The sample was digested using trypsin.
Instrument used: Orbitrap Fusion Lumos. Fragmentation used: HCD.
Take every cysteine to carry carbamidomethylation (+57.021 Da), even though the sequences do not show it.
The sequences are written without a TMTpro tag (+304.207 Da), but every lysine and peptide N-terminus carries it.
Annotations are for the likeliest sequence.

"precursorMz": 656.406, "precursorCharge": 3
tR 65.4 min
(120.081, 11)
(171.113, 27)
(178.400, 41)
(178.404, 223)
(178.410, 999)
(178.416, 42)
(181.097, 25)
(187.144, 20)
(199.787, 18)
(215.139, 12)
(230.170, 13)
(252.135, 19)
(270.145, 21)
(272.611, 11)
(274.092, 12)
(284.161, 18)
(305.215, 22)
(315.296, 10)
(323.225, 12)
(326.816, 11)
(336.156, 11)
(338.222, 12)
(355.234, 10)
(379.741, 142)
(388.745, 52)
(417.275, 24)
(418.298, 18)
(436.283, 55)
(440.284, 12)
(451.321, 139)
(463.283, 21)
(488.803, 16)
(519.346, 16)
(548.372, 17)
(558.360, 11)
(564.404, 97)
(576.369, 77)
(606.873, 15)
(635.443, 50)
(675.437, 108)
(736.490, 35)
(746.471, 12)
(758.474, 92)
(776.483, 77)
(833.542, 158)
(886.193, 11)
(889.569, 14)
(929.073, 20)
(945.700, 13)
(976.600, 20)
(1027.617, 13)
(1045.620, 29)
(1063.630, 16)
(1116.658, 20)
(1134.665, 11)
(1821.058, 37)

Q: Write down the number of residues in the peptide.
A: The peptide has 14 residues.

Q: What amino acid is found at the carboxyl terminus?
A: K = lysine.

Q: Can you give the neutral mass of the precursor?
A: Multiplying (m/z − 1.00728) by 3 gives a neutral mass of 1966.196 Da.

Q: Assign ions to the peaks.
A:
y1 451.321
y2 564.404
y3 635.443
y4 736.490
y5 833.542
y5++ 417.275
b2 463.283
b3 576.369
b4 675.437
b5 776.483
b6 889.569
b7 976.600
b8 1063.630
b9 1134.665
b3-H2O 558.360
b5-H2O 758.474
b8-H2O 1045.620
b9-H2O 1116.658
a3 548.372
internal APT-H2O 252.135
internal APT 270.145
intact tag 305.215

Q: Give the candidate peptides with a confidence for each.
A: GTLVTLSSAPTAIK
ID confidence: firm